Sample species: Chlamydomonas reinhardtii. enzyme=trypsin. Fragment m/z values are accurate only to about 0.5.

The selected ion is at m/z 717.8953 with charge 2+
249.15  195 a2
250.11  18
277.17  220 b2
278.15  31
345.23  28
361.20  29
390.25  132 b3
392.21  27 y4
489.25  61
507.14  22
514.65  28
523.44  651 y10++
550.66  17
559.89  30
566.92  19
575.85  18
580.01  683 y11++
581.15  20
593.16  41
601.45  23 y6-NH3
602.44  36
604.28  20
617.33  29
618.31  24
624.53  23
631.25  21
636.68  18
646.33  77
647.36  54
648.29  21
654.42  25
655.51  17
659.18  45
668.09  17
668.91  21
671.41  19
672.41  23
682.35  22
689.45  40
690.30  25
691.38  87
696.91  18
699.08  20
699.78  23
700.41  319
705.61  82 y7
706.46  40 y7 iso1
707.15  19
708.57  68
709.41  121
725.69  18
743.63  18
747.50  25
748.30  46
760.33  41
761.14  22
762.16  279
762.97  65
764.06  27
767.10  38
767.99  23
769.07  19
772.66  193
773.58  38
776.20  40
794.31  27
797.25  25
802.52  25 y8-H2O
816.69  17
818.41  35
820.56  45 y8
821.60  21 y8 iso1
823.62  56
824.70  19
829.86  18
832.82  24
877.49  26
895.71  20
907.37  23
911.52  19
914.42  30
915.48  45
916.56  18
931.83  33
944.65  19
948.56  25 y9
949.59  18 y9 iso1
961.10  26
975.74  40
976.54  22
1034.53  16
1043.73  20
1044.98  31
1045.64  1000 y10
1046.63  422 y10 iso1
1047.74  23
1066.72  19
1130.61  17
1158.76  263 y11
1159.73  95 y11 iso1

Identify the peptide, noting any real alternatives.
{"YILPQDSILSSAK": 0.99}

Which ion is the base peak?
It is y10 at m/z 1045.64: the last 10 residues (PQDSILSSAK), charge 1+.

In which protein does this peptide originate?
Uncharacterized protein (CHLRE_02g087600v5, A0A2K3E133), residues 828 to 840.

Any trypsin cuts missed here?
Count: 0.